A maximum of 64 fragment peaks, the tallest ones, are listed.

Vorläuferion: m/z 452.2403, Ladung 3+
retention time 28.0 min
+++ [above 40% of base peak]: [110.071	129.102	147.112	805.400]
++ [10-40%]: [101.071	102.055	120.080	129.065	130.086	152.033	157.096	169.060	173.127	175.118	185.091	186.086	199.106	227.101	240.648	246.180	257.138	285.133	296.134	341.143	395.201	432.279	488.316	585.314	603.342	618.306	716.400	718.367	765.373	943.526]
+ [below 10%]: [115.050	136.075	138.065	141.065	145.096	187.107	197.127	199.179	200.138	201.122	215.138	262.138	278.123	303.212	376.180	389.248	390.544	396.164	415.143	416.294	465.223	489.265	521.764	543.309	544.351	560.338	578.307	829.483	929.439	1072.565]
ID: GQPENIGDQIKR (confident, 99%)
PTMs: none | Chemical formula: C56H95N19O20 | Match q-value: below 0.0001
Fragment annotation:
101.071 → Imm-Q
102.055 → Imm-E
169.060 → b2-NH3
175.118 → y1
186.086 → b2
200.138 → y3-NH3^2
303.212 → y2
390.544 → y10^3
416.294 → y3
544.351 → y4
585.314 → y10^2
716.400 → y6
829.483 → y7
943.526 → y8
1072.565 → y9
Apparently also in the isolation window: HFELGGDK, 2+, precursor 451.72. Ions: y1 147.112, y2 262.138, b2 285.133, y4 376.180, y5 489.265, y6 618.306, y7 765.373

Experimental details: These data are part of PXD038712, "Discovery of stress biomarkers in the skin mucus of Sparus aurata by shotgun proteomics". The sample under study is from Sparus aurata. Gilthead seabream were exposed to mild and more intense levels of different stressors (overcrowding, repeated net-handling, hypoxia) in triplicate tanks, with four fish per tank sampled. Skin mucus proteomes were profiled by shotgun proteomics to find minimally invasive stress biomarkers and stress-related pathway changes. Sample details: material: skin mucus; treatment: hypoxia. Cleavage enzyme: trypsin. Instrument used: Q Exactive.